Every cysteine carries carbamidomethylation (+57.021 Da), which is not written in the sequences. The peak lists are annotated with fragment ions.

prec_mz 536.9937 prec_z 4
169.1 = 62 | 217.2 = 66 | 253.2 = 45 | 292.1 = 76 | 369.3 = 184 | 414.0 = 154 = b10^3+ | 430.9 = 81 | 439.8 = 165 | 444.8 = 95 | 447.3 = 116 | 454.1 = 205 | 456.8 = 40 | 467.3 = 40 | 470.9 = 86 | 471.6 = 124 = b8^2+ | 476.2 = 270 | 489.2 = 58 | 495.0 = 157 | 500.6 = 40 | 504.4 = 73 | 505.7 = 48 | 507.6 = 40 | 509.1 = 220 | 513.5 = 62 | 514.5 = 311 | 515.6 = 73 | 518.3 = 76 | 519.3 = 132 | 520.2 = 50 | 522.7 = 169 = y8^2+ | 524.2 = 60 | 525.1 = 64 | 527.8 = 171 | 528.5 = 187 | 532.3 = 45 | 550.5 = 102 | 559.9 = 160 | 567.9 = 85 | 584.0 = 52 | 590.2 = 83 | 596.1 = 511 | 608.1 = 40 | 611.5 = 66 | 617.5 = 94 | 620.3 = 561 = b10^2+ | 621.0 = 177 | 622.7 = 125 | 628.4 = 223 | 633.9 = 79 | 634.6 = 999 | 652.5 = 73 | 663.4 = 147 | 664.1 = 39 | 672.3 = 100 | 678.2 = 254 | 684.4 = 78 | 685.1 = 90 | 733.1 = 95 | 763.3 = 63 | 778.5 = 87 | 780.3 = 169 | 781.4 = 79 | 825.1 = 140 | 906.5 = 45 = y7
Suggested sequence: (ac)-M(ox)GAQDRPQCHFDIEINR (confidence 40%)
Precursor neutral mass: 2143.946 Da

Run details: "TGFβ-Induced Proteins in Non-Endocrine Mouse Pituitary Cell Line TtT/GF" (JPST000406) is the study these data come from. The biological material was derived from Mus musculus. Sample details: strain: TtT/GF; material: cultured cells; silac mix: vehicle (light) and SB431542 TGFβ receptor I inhibitor (heavy); fraction: fraction 8. Proteins were cut into peptides with trypsin. Instrument used: LTQ Orbitrap. Fragment m/z values are accurate only to about 0.5.